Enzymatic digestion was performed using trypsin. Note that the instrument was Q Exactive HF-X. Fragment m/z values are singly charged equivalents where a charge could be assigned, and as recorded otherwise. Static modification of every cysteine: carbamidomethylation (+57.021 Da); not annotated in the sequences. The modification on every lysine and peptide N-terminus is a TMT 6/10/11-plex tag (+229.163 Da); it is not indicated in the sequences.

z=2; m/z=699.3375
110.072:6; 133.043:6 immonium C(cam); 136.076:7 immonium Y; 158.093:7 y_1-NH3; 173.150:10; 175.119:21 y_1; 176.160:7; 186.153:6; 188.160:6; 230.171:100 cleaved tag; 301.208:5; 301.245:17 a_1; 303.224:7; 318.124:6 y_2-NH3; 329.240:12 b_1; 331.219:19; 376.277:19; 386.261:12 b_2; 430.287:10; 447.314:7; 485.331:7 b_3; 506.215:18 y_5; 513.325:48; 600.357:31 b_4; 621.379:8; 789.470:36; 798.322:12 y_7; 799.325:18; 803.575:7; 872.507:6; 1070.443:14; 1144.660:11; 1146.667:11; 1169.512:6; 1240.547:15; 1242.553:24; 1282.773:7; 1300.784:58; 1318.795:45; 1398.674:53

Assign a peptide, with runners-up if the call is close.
{"VGVDYEGGGCR": "99%"}

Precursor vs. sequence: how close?
The calculated m/z comes out at 699.3377, for an error of -0.3 ppm.

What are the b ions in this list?
b1, b2, b3 and b4.

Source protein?
Procollagen-lysine,2-oxoglutarate 5-dioxygenase 1 (PLOD1, Q02809), residues 671 to 681.